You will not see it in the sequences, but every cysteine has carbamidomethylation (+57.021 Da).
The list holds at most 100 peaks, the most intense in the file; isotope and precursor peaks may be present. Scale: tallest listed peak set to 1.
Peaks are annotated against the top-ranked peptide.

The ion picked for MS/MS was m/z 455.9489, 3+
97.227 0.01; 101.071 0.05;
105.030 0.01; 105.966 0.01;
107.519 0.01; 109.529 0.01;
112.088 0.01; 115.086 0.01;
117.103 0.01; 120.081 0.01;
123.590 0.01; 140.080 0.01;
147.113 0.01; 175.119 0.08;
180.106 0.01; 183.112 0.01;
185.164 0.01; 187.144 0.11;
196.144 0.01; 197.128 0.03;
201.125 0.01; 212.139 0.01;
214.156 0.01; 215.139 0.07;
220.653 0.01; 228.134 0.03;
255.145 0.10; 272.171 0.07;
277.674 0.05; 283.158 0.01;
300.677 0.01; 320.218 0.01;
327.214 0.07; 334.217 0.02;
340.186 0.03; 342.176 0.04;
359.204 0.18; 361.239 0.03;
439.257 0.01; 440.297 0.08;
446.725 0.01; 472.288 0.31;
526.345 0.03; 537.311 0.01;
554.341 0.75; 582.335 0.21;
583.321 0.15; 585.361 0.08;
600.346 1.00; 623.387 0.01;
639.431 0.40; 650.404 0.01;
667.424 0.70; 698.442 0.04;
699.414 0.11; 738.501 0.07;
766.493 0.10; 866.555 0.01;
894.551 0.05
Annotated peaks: 175.12 = y1 | 272.17 = y2 | 359.20 = y3 | 180.11 = y3^2 | 472.29 = y4 | 600.35 = y5 | 300.68 = y5^2 | 699.41 = y6 | 327.21 = b3 | 440.30 = b4 | 220.65 = b4^2 | 554.34 = b5 | 277.67 = b5^2 | 667.42 = b6 | 334.22 = b6^2 | 766.49 = b7 | 894.55 = b8 | 255.15 = y2-NH3 | 342.18 = y3-NH3 | 228.13 = y4-NH3^2 | 582.34 = y5-H2O | 583.32 = y5-NH3 | 212.14 = b4-NH3^2 | 537.31 = b5-NH3 | 650.40 = b6-NH3 | 526.35 = a5 | 639.43 = a6 | 738.50 = a7 | 866.56 = a8 | 183.11 = int(IS-H2O) | 201.13 = int(IS) | 101.07 = immonium Q | 112.09 = immonium R-NH3
Top candidate: RGILNLVQISPR (0.99)
Monoisotopic mass: 1364.8252 Da
Bonds covered: 9 of 11
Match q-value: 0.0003
Protein's organism: Nematostella vectensis
Residues whose order the peaks leave open: R1-I3

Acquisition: This sample is of Nematostella vectensis origin. The study compares proteomes, especially toxin abundances, across life stages of the sea anemone Nematostella vectensis. Unfertilized eggs (4 replicates) were re-run separately from other stages to avoid carry-over of abundant adult toxins, and one adult female sample was re-run for comparability with the earlier dataset. Digestion of the proteins employed trypsin. Recorded on Q Exactive. Note that fragments of known charge are reported as if singly charged.